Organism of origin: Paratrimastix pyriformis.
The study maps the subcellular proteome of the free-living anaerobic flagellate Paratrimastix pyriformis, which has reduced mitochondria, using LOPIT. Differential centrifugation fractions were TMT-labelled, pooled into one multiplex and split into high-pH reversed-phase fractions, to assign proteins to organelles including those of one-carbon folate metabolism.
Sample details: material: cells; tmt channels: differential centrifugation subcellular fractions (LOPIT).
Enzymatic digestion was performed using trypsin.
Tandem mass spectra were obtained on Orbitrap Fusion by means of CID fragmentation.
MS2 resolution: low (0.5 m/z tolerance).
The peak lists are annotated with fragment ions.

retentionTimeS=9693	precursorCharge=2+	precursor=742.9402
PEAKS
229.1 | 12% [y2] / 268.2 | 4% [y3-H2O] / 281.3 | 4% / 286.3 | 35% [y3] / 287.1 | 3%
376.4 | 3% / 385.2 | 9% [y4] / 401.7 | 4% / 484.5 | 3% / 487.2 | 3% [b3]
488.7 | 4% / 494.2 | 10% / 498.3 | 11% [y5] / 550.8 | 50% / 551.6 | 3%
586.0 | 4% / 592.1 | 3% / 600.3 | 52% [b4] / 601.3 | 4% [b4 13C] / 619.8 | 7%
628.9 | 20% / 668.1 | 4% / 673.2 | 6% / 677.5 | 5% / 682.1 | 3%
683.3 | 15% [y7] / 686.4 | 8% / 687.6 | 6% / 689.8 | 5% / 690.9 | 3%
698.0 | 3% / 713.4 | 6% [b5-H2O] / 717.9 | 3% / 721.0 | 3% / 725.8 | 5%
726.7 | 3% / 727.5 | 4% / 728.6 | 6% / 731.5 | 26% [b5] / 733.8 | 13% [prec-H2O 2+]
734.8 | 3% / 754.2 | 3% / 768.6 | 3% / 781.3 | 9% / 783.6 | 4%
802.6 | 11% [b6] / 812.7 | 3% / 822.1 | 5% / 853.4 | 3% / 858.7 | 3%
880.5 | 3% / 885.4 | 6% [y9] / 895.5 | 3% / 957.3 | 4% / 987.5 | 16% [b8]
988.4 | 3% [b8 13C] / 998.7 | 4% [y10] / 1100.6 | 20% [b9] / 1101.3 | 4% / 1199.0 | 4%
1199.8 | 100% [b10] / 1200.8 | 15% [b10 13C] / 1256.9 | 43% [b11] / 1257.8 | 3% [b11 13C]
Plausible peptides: {"(tmt)-GSLLMAGQLVGPL": 0.99}
Molecular formula: C64[13C]4H118N15[15N]O18S; Error: +1.6 ppm; Share of listed intensity explained: 63%; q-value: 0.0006; Peptide ends: one end was not made by the enzyme; Order not fixed by the main ion series: G1-L3, G7-Q8, P12-L13